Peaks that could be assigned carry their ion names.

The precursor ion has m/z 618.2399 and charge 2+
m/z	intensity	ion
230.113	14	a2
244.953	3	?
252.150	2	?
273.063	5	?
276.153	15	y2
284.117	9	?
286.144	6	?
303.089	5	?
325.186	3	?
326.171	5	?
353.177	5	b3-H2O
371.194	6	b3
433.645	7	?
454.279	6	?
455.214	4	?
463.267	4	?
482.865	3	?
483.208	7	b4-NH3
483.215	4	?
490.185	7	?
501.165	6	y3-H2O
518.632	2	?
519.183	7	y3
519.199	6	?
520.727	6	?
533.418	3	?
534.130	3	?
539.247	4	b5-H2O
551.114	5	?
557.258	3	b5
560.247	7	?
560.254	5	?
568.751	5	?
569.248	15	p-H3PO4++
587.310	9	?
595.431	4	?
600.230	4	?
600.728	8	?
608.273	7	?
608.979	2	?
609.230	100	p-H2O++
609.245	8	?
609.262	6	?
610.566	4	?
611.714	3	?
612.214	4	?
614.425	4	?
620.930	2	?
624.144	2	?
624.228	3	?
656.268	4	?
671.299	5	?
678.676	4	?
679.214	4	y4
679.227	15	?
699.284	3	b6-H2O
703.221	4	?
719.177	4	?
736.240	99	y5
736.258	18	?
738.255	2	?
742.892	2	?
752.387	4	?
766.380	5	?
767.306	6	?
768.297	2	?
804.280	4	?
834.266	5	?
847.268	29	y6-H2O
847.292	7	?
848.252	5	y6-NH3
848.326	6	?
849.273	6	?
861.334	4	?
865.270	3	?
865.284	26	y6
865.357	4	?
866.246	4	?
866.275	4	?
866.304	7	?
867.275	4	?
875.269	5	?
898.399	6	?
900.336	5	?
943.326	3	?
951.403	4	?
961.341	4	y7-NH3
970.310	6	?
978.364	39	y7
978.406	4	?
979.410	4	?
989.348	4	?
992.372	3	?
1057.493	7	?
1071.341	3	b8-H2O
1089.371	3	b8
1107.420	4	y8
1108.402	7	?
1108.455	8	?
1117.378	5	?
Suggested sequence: QELEGC(+57.02)Y(+79.97)EK
Est. probability: 99%
Modifications: carbamidomethylation on C6 and phosphorylation on Y7
Molecular formula: C48H75N12O22PS
Calculated monoisotopic mass: 1234.4577 Da
Precursor mass error: +6.1 ppm
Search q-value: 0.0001
Residues the ladder does not order: none

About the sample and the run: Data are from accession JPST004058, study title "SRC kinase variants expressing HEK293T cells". The sample analysed here came from Homo sapiens. Sample conditions: strain: HEK293T; material: cell lysate; extract: TiO2 phosphopeptide enrichment. Proteins were digested with trypsin.